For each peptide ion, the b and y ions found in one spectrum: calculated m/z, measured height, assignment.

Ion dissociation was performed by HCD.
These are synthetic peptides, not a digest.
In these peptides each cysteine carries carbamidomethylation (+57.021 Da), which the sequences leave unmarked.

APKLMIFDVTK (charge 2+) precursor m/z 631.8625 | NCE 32
147.113:26 (y1)|169.097:36 (b2)|
248.160:43 (y2)|297.192:36 (b3)|
347.229:28 (y3)|410.276:48 (b4)|
458.752:4 (b8++)|462.256:17 (y4)|
541.317:16 (b5)|547.818:55 (y9++)|
558.810:2 (b10++)|596.344:78 (y10++)|
609.324:36 (y5)|654.401:14 (b6)|
722.408:40 (y6)|801.469:5 (b7)|
853.449:100 (y7)|916.496:13 (b8)|
966.533:99 (y8)|1015.565:9 (b9)|
1094.628:43 (y9)|1116.612:4 (b10)|
1191.681:3 (y10)

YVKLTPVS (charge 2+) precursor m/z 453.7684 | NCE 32
106.050:83 (y1)|205.118:10 (y2)|
263.139:32 (b2)|302.171:27 (y3)|
303.186:4 (b5++)|351.713:47 (b6++)|
391.234:8 (b3)|403.219:10 (y4)|
504.318:20 (b4)|605.366:100 (b5)|
644.398:31 (y6)|702.419:13 (b6)|
743.466:6 (y7)|801.487:6 (b7)

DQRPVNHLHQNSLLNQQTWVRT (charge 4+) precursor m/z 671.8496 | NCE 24
276.167:32 (y2)|331.685:11 (y5++)|
375.235:26 (y3)|395.714:5 (y6++)|
459.743:11 (y7++)|476.236:32 (b12+++)|
513.931:11 (b13+++)|516.765:5 (y8++)|
551.625:11 (b14+++)|561.314:58 (y4)|
589.640:32 (b15+++)|632.326:58 (b16+++)|
662.362:100 (y5)|670.334:11 (b11++)|
675.012:26 (b17+++)|708.695:21 (b18+++)|
713.850:26 (b12++)|762.401:16 (y19+++)|
770.392:63 (b13++)|790.421:47 (y6)|
826.934:84 (b14++)|883.956:42 (b15++)|
918.479:11 (y7)|919.487:5 (y15++)|
947.985:16 (b16++)|1032.522:11 (y8)

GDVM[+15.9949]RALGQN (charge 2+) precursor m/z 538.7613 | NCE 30
133.061:39 (y1)|272.124:17 (b3)|
318.141:27 (y3)|380.195:16 (b7++)|
452.737:16 (y8++)|575.261:20 (b5)|
646.298:21 (b6)|759.382:100 (b7)|
805.398:20 (y7)|816.403:29 (b8)|
944.462:37 (b9)

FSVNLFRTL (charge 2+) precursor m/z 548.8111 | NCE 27
132.102:2 (y1)|233.150:7 (y2)|
235.108:36 (b2)|334.176:3 (b3)|
382.227:2 (y6++)|389.251:17 (y3)|
431.761:10 (y7++)|432.740:3 (b7++)|
448.219:8 (b4)|475.277:1 (y8++)|
483.264:3 (b8++)|536.319:71 (y4)|
561.303:7 (b5)|649.403:38 (y5)|
763.446:100 (y6)|862.515:51 (y7)|
864.473:7 (b7)|949.547:30 (y8)|
965.520:2 (b8)

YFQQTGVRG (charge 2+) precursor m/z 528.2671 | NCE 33
232.140:9 (y2)|311.139:13 (b2)|
331.209:3 (y3)|373.201:2 (y7++)|
388.230:22 (y4)|439.198:5 (b3)|
446.735:3 (y8++)|489.278:43 (y5)|
617.337:69 (y6)|745.395:100 (y7)|
892.464:24 (y8)

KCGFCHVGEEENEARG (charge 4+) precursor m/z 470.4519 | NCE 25
232.140:23 (y2)|273.635:9 (y5++)|
289.133:2 (b2)|303.178:70 (y3)|
346.154:3 (b3)|395.660:9 (b6++)|
432.220:45 (y4)|445.194:15 (b7++)|
473.705:30 (b8++)|526.210:3 (b13+++)|
538.226:61 (b9++)|546.263:41 (y5)|
602.747:100 (b10++)|667.269:47 (b11++)|
675.306:2 (y6)|724.290:19 (b12++)|
790.312:3 (b6)|889.381:2 (b7)

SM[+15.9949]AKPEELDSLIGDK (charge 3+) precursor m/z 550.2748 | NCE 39
147.113:39 (y1)|235.075:37 (b2)|
262.140:26 (y2)|306.112:21 (b3)|
319.161:100 (y3)|330.655:1 (b6++)|
395.176:3 (b7++)|432.245:66 (y4)|
434.207:4 (b4)|509.232:2 (b9++)|
545.329:16 (y5)|608.309:8 (y11++)|
632.361:34 (y6)|660.302:6 (b6)|
672.356:1 (y12++)|747.388:39 (y7)|
781.393:1 (y14++)|789.345:17 (b7)|
860.472:10 (y8)|902.429:1 (b8)|
989.515:5 (y9)|1017.456:2 (b9)|
1104.488:2 (b10)|1118.558:4 (y10)|
1215.610:7 (y11)

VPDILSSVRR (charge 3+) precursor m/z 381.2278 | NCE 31
175.119:15 (y1)|197.128:2 (b2)|
302.680:5 (y5++)|359.222:20 (y6++)|
415.764:73 (y7++)|473.277:100 (y8++)|
517.320:3 (y4)|521.804:57 (y9++)|
604.353:13 (y5)|717.437:7 (y6)|
830.521:1 (y7)|945.548:2 (y8)

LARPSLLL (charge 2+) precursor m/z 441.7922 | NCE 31
132.102:32 (y1)|245.186:11 (y2)|
263.161:1 (b5++)|341.230:10 (b3)|
376.245:2 (b7++)|525.314:16 (b5)|
638.398:100 (b6)|698.456:3 (y6)|
751.482:43 (b7)|769.493:4 (y7)

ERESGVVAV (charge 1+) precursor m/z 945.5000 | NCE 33
286.151:32 (b2)|415.194:16 (b3)|
502.226:14 (b4)|658.315:25 (b6)|
757.384:37 (b7)|816.457:100 (y8)|
828.421:81 (b8)

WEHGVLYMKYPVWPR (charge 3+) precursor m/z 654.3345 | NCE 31
175.119:5 (y1)|272.172:5 (y2)|
316.129:2 (b2)|327.690:13 (y5++)|
409.221:4 (y6++)|453.188:4 (b3)|
458.251:7 (y3)|538.789:1 (y8++)|
557.319:6 (y4)|609.278:4 (b5)|
620.321:2 (y9++)|654.372:100 (y5)|
676.863:1 (y10++)|722.362:6 (b6)|
754.908:4 (y12++)|817.436:20 (y6)|
823.437:7 (y13++)|885.425:8 (b7)|
887.958:1 (y14++)|945.531:5 (y7)|
1016.466:8 (b8)|1076.571:3 (y8)|
1144.561:2 (b9)|1239.634:2 (y9)

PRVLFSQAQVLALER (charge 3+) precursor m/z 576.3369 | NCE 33
175.119:18 (y1)|233.660:1 (b4++)|
254.161:5 (b2)|301.187:2 (y5++)|
304.162:6 (y2)|307.195:5 (b5++)|
350.711:6 (b6++)|353.230:2 (b3)|
414.740:17 (b7++)|417.246:19 (y3)|
450.259:14 (b8++)|466.314:18 (b4)|
488.283:59 (y4)|514.288:13 (b9++)|
563.822:5 (b10++)|601.367:100 (y5)|
613.382:26 (b5)|700.435:80 (y6)|
828.473:65 (b7)|899.510:40 (b8)|
1027.568:23 (b9)|1126.637:5 (b10)